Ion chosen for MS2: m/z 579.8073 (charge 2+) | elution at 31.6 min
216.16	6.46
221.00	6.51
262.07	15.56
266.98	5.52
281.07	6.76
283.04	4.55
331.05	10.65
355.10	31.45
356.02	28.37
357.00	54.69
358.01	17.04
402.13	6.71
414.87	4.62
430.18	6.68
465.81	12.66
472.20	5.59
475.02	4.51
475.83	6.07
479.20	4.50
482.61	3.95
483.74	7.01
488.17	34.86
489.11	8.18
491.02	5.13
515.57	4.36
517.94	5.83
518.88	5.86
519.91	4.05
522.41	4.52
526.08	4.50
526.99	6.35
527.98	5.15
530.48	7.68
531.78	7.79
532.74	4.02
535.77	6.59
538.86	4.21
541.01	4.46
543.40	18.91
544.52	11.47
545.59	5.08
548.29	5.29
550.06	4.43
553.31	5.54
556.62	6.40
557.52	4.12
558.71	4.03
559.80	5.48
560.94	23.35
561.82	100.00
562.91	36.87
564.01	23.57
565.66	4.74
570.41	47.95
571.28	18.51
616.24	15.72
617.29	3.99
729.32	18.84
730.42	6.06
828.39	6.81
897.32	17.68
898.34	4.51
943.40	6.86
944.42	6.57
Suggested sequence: SQDVLKPESR (0.99)
Modified residues: none | Elemental formula: C48H83N15O18 | Precursor mass error: -3.5 ppm | Share of listed intensity explained: 28% | Bonds covered: 6 of 9 | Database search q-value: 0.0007 | Order taken from the database: S1-Q2, P7-E8, S9-R10
Fragment matches: y2 at 262.07; y4 at 488.17; y5 at 616.24; y6 at 729.32; y7 at 828.39; y8 at 943.40; y8++ at 472.20; b3 at 331.05; b4 at 430.18; b8 at 897.32; b5-NH3 at 526.08; a4 at 402.13; precursor-H2O++ at 570.41; y4 isotope at 489.11; y5 isotope at 617.29; y6 isotope at 730.42; b8 isotope at 898.34

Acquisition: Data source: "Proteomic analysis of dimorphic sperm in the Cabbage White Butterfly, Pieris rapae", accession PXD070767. Derived from Pieris rapae rapae. Recorded for this sample: health: wild-caught adult male. The peptides result from digestion with trypsin. Recorded with CID fragmentation (instrument: Orbitrap Fusion Lumos). MS2 resolution: low (0.5 m/z tolerance).